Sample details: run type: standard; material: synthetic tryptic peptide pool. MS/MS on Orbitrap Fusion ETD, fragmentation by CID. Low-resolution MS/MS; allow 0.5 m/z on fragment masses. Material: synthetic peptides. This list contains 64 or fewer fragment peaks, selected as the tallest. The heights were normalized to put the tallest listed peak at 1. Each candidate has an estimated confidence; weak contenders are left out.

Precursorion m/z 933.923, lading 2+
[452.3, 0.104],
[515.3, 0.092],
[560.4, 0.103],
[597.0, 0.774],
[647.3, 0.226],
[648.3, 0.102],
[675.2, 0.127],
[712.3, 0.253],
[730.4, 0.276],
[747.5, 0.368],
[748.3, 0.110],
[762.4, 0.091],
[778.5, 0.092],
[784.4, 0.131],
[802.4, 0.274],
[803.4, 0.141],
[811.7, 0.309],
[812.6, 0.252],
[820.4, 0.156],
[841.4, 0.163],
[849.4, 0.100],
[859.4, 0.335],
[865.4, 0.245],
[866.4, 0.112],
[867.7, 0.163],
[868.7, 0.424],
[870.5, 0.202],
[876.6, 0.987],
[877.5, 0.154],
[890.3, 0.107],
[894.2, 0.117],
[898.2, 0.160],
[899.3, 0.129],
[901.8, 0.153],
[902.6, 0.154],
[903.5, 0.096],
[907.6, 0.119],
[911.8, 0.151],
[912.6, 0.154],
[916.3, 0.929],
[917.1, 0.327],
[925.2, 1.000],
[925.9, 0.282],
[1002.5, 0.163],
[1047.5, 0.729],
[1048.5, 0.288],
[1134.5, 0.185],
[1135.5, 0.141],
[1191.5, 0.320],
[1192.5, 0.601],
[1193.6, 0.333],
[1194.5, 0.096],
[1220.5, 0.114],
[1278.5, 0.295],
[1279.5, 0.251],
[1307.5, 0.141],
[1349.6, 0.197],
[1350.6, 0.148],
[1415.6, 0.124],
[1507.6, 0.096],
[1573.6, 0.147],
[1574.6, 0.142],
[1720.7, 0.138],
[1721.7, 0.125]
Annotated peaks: [(452.3, "y4"), (865.4, "y9"), (1192.5, "y12 +GNR"), (597.0, "y12^2"), (1307.5, "y13 +D"), (747.5, "y15^2 +SV"), (811.7, "y16^2 +E"), (876.6, "y17^2 +E"), (560.4, "b5"), (675.2, "b6 +D"), (1002.5, "b9 +GNR"), (1415.6, "b14"), (1573.6, "b16 +SA"), (1720.7, "b17 +F"), (647.3, "a6"), (925.2, "p-H2O^2"), (866.4, "y9 13C"), (1193.6, "y12 13C"), (1574.6, "b16 13C"), (1721.7, "b17 13C")]
Proposed peptide: DEESVDGNRPSSAASAFK (90%)
Modifications: none | Theoretical neutral mass: 1865.8391 Da | Intensity explained: 40% | Bond coverage: 9 of 17 | Observed mass: 1865.831 Da | Termini: one end was not made by the enzyme